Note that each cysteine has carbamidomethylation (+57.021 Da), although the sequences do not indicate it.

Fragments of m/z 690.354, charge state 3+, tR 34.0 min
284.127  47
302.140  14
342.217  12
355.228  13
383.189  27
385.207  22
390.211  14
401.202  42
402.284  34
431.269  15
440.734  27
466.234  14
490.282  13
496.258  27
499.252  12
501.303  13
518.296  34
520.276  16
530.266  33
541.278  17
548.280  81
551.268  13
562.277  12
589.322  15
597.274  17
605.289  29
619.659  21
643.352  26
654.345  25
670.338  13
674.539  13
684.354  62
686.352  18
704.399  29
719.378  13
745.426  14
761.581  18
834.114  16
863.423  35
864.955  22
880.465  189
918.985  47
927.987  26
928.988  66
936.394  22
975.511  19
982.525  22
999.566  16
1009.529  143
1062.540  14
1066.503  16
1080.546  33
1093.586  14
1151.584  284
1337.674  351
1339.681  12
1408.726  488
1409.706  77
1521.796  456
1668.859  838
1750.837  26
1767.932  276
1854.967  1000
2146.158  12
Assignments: 284.13: b3-H2O; 302.14: b3; 383.19: b4-H2O; 401.20: b4; 402.28: y3; 431.27: VFLA internal; 440.73: y7++; 496.26: y8-H2O++; 530.27: b5-H2O; 548.28: b5; 643.35: b6-H2O; 684.35: precursor-H2O+++; 863.42: y7-NH3; 880.47: y7; 918.99: y16-H2O++; 927.99: y16++; 1009.53: y8; 1062.54: y9-H2O; 1080.55: y9; 1151.58: y10; 1337.67: y11; 1408.73: y12; 1521.80: y13; 1668.86: y14; 1767.93: y15; 1854.97: y16
Likeliest peptide: DVSVFLAWAAEPEHDVRK
Certainty: 0.99
Modified residues: none
Calculated monoisotopic mass: 2068.0378 Da

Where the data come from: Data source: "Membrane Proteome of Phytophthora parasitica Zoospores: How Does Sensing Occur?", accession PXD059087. The sample was prepared from Phytophthora nicotianae. The sample: material: zoospore flagella membrane fraction; time: zoospore stage; medium: V8 liquid medium, then 2% water agar for 7 days, zoospores released in water; extract: membrane-enriched (Mem-PER), SDS-PAGE gel band in-gel tryptic digest. Protein digestion was performed with trypsin. Spectra were acquired on timsTOF Pro.